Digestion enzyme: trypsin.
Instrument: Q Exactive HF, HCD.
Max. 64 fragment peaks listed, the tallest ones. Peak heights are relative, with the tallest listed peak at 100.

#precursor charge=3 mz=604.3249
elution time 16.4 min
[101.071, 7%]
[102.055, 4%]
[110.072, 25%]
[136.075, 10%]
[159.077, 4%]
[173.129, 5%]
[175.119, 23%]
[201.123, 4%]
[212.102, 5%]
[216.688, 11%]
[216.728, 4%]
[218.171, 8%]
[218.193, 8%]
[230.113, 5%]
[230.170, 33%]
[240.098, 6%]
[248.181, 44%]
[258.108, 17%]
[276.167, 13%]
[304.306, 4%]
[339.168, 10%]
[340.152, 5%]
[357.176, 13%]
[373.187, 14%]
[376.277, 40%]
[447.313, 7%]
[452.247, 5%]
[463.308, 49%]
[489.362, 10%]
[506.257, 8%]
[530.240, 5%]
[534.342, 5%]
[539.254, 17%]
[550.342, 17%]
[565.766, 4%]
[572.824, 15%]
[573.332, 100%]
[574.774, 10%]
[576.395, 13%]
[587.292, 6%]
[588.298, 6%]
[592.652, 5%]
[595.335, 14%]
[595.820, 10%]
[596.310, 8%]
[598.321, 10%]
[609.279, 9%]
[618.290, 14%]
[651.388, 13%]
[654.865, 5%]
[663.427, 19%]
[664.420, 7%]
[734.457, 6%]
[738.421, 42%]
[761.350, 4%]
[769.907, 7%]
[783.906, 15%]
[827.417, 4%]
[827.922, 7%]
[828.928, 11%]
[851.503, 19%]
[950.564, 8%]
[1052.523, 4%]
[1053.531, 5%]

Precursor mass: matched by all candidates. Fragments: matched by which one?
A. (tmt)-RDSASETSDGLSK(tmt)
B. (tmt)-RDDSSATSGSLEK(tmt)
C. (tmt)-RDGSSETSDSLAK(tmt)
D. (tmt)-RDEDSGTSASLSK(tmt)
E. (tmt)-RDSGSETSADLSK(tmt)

D, (tmt)-RDEDSGTSASLSK(tmt). Matched b and y ions stand at 4 for A, 2 for B, 2 for C, 9 for D and 4 for E.

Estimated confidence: near certain, 99%
Assignments: y1 +K(tmt) = 376.277, y2 +S = 463.308, y3 +L = 576.395, y4 +S = 663.427, y5 +A = 734.457, b4(2+) = 373.187, b8(2+) = 539.254, b9(2+) +A = 574.774, b10(2+) +S = 618.290, b8-H2O(2+) = 530.240, b9-H2O(2+) = 565.766, b10-H2O(2+) = 609.279, prec-H2O(3+) = 598.321, imm(E) = 102.055, intact tag = 230.170